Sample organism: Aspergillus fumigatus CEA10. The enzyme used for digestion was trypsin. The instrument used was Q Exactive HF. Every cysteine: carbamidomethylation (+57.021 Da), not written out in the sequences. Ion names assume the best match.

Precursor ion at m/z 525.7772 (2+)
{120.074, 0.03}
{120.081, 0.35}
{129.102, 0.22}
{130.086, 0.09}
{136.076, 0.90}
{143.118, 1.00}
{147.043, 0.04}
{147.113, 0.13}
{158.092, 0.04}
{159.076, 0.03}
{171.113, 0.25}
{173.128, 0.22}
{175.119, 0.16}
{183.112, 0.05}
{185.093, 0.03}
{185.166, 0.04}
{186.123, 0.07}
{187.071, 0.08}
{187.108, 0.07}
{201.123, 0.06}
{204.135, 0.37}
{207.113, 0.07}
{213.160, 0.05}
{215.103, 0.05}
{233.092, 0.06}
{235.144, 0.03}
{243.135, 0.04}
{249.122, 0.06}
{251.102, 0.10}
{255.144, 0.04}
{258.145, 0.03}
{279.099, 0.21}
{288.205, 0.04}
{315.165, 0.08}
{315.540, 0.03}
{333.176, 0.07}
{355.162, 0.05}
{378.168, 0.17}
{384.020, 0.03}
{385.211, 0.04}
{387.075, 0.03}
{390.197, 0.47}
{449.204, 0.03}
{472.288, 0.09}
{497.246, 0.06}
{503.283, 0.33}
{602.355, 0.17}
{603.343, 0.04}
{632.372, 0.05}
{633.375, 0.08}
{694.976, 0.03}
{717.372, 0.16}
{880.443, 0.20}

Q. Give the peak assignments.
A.
y1+ +K 147.113
y2+ +G 204.135
y3+ +E 333.176
y4+ +G 390.197
y5+ +I 503.283
y6+ +V 602.355
y7+ +D 717.372
y8+ +Y 880.443
b2+ +AV 171.113
b4+ +YD 449.204
y1-H2O+ 129.102
y1-NH3+ 130.086
y2-H2O+ 186.123
y2-NH3+ 187.108
y3-H2O+ 315.165
y5-H2O++ 243.135
a2+ 143.118
int GE-CO 159.076
int VI-CO 185.166
int GE 187.071
int VI 213.160
int DV 215.103
int YD-CO 251.102
int YD 279.099
int VYD 378.168
int DVIG 385.211
imm(Y) 136.076

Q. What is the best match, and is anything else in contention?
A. AVYDVIGEGK, 0.99

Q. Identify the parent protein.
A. Isocitrate dehydrogenase [NAD] subunit 1, mitochondrial (IDH1, A0A229WE94), residues 350 to 359.

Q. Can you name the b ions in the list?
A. b2 and b4.

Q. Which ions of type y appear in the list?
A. y1, y2, y3, y4, y5, y6, y7 and y8.

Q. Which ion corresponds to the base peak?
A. m/z 143.118 is assigned as a2+, that is, the first 2 residues (AV), charge 1+, minus CO.